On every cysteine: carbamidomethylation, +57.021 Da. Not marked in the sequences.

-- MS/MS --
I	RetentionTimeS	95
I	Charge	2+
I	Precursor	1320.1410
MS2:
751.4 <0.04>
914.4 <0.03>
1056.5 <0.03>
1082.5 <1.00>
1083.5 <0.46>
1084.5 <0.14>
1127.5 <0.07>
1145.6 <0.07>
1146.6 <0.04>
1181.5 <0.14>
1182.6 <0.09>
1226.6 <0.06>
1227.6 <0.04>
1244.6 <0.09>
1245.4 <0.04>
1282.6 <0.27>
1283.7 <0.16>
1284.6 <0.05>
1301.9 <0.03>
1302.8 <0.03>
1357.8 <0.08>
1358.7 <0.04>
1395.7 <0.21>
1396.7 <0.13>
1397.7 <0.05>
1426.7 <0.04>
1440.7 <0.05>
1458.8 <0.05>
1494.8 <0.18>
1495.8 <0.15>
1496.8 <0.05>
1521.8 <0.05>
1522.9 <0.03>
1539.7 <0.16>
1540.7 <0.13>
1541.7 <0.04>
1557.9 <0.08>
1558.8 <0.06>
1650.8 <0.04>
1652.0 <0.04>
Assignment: ASESLSGELDGVVITVPAYFDDAQR (90%)
Elemental formula: C115H179N29O42
Calculated mass: 2638.2762 Da
Mass error: -3.3 ppm
Intensity explained: 88%
Observed mass: 2638.267 Da
Assigned peaks:
* 751.4 = y6
* 914.4 = y7 +Y
* 1082.5 = y9 +PA
* 1181.5 = y10 +V
* 1282.6 = y11 +T
* 1395.7 = y12 +I
* 1494.8 = y13 +V
* 1650.8 = y15 +GV
* 1145.6 = b12
* 1244.6 = b13 +V
* 1357.8 = b14 +I
* 1458.8 = b15 +T
* 1557.9 = b16 +V
* 1127.5 = b12-H2O
* 1226.6 = b13-H2O
* 1440.7 = b15-H2O
* 1539.7 = b16-H2O
* 1083.5 = y9 iso1
* 1146.6 = b12 iso1
* 1182.6 = y10 iso1
* 1227.6 = b13-H2O iso1
* 1245.4 = b13 iso1
* 1283.7 = y11 iso1
* 1358.7 = b14 iso1
* 1396.7 = y12 iso1
* 1495.8 = y13 iso1
* 1540.7 = b16-H2O iso1
* 1558.8 = b16 iso1
* 1652.0 = y15 iso1

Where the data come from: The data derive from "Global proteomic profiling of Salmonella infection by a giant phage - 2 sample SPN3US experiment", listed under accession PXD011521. Enzymatic digestion was performed using trypsin. Mass spectrometer: LTQ Orbitrap Velos. Expect fragment mass errors of up to 0.5 m/z.